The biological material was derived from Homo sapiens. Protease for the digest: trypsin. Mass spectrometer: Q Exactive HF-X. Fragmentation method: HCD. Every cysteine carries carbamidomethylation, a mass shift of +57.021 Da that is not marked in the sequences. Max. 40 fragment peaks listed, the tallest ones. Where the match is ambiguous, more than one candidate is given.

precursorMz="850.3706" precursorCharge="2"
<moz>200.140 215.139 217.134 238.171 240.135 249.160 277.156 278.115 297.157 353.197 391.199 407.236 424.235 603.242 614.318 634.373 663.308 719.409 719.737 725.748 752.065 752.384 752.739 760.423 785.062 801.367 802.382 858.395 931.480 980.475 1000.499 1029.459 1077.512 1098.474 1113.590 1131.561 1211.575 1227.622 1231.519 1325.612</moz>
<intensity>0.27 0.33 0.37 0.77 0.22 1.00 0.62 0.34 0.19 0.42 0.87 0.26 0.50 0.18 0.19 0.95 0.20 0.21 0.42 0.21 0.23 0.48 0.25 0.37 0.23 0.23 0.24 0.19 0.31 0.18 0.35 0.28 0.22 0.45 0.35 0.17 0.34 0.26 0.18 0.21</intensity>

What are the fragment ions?
y2 (238.171); a2 (249.160); b2 (277.156); YN internal (278.115); y3 (353.197); b3 (391.199); y4 (424.235); y6 (634.373); y13-H3PO4++ (663.308); y8-H3PO4 (760.423); y7 (801.367); y8 (858.395); y10-H3PO4 (931.480); y10 (1029.459); y11-H3PO4 (1098.474); y12-H3PO4 (1211.575); y13-H3PO4 (1325.612)

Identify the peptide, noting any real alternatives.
{"IYNIS(+79.97)GNGS(+79.97)PLADSK(+4.03)": 0.99}

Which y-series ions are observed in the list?
y2, y3, y4, y6, y7, y8 and y10.

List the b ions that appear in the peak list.
b2 and b3.

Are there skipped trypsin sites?
None were missed.